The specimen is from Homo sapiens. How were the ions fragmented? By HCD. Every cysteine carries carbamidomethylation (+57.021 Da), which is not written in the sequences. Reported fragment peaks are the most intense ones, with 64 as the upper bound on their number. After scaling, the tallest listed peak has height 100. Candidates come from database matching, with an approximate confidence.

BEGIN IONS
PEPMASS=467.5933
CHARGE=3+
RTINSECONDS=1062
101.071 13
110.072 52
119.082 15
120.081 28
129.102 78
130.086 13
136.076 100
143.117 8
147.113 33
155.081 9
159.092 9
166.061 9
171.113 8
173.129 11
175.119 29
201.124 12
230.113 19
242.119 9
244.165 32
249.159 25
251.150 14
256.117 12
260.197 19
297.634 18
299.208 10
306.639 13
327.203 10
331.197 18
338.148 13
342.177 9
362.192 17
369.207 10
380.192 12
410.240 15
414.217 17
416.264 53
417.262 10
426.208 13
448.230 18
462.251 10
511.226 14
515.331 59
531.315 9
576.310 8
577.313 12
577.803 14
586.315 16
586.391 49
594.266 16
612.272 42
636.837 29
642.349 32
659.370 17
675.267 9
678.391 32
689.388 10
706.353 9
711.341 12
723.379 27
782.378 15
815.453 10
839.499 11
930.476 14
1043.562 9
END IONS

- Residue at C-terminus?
  Arginine (R).

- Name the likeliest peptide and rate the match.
  KTQIDHYVGIAR
Assignment confidence: very strong, 99%

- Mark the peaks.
  imm. Q at 101.071 | imm. H at 110.072 | imm. Y at 136.076 | y1 at 175.119 | b6^2+ at 362.192 | y4 at 416.264 | y5 at 515.331 | y10-H2O^2+ at 577.313 | y10-NH3^2+ at 577.803 | b5 at 586.315 | y11^2+ at 636.837 | y6 at 678.391 | b6-NH3 at 706.353 | b6 at 723.379 | y7 at 815.453 | y8 at 930.476 | y9 at 1043.562